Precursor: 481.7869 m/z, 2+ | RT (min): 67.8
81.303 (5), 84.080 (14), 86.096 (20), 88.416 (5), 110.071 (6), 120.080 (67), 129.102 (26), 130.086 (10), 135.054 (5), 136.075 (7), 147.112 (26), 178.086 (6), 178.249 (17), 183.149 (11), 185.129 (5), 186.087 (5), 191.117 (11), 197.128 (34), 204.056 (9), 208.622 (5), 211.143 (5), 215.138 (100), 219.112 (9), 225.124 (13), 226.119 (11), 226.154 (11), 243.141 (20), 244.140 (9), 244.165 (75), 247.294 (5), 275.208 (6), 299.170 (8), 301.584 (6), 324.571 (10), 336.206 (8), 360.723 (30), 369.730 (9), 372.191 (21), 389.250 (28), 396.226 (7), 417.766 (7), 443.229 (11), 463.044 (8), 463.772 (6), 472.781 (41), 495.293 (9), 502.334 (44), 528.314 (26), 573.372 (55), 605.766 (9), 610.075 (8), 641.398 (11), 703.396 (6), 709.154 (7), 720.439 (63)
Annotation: 147.112 is y1 +K; 275.208 is y2 +K; 389.250 is y3 +N; 502.334 is y4 +I; 573.372 is y5 +A; 720.439 is y6 +F; 360.723 is y6^2+; 129.102 is y1-H2O; 130.086 is y1-NH3; 225.124 is b2-H2O; 372.191 is b3-H2O; 443.229 is b4-H2O; 215.138 is a2; 472.781 is precursor-H2O^2+; 185.129 is internal-AI; 191.117 is internal-FA-CO; 219.112 is internal-FA; 299.170 is internal-AIN; 84.080 is Imm-K-NH3; 86.096 is Imm-L/I; 120.080 is Imm-F
Likeliest peptide: ELFAINKK
Match confidence: 0.99
Runners-up: none close
Calculated mass: 961.5597 Da
Error: -0.4 ppm
Explained intensity: 61%
Neutral mass: 961.559 Da

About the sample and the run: Sample details: organism: Saccharomyces cerevisiae. The digest was prepared with trypsin. The fragmentation method was HCD.